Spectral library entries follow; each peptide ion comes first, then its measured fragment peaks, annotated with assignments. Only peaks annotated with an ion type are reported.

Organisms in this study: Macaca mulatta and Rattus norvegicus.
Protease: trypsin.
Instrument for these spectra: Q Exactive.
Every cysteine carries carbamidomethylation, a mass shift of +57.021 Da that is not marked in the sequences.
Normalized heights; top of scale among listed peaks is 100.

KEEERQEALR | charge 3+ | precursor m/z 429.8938
102.055=19 = immonium E
158.092=7 = y1-NH3
175.119=43 = y1
288.203=13 = y2
359.239=29 = y3
386.726=7 = y6 2+
424.217=28 = precursor-NH3 3+
451.246=23 = y7 2+
470.273=8 = y4-H2O
515.767=33 = y8 2+
580.288=100 = y9 2+
598.330=9 = y5-H2O
616.340=34 = y5
How sure: 99%

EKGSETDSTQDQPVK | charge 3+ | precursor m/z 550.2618
129.102=100 = y1-H2O
130.086=31 = y1-NH3
147.112=54 = y1
169.134=16 = internal-PV-CO
197.129=12 = internal-PV
217.081=20 = internal-SE
240.133=22 = b2-H2O
244.093=11 = internal-QD
258.145=6 = b2
343.233=45 = y3
442.729=19 = y8-H2O 2+
454.268=19 = y4-NH3
513.231=16 = b5-H2O
586.321=26 = y5
697.353=28 = y6-NH3
714.380=33 = y6
729.313=13 = b7-H2O
747.321=7 = b7
815.434=12 = y7
884.453=16 = y8-H2O
902.460=7 = y8
How sure: 99%

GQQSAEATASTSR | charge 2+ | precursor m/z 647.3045
101.071=51 = immonium Q
169.060=28 = b2-NH3
175.118=21 = y1
186.087=59 = b2
198.086=11 = internal-QS-H2O
201.086=9 = internal-AE
216.097=17 = internal-QS
297.119=18 = b3-NH3
314.145=18 = b3
331.161=15 = internal-ATAS
344.154=13 = internal-QQS
363.198=8 = y3
450.228=22 = y4
521.266=28 = y5
545.755=19 = y11-H2O 2+
622.313=49 = y6
693.351=69 = y7
822.392=75 = y8
893.430=56 = y9
980.460=100 = y10
1090.500=11 = y11-H2O
1091.490=16 = y11-NH3
1108.520=42 = y11
How sure: 99%

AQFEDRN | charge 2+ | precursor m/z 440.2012
84.045=26 = immonium E-H2O
101.071=14 = immonium Q
102.055=25 = immonium E
120.081=15 = immonium F
183.076=58 = b2-NH3
200.102=74 = b2
289.161=23 = y2
395.678=17 = y6-H2O 2+
404.187=32 = y3
533.230=32 = y4
663.273=26 = y5-NH3
680.298=100 = y5
791.327=14 = y6-NH3
How sure: 99%

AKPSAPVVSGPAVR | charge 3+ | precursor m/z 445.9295
155.081=7 = internal-GP
169.097=7 = internal-AP
169.133=8 = internal-PV-CO
175.119=25 = y1
197.128=8 = internal-PV
200.139=9 = b2
221.642=23 = y4 2+
238.117=10 = internal-PSA-H2O
256.129=12 = internal-PSA
276.660=17 = b6 2+
345.223=12 = y3
438.234=7 = b5-NH3
442.276=32 = y4
452.248=12 = internal-PSAPV
455.260=18 = b5
499.298=37 = y5
586.329=100 = y6
651.381=36 = b7
685.397=30 = y7
How sure: 99%

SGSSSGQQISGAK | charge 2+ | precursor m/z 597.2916
84.045=11 = immonium Q-NH3
84.081=58 = immonium K-NH3
101.071=39 = immonium Q
117.066=12 = a2
129.066=26 = internal-GA
129.102=100 = y1-H2O
130.086=30 = y1-NH3
145.061=66 = b2
147.112=44 = y1
186.088=10 = internal-GQ
214.082=32 = b3-H2O
232.092=34 = b3
258.143=12 = y3-NH3
273.118=11 = internal-SGQ
275.171=39 = y3
301.112=25 = b4-H2O
362.202=70 = y4
475.286=32 = y5
603.341=45 = y6
731.400=13 = y7
788.428=81 = y8
875.456=91 = y9
How sure: 99%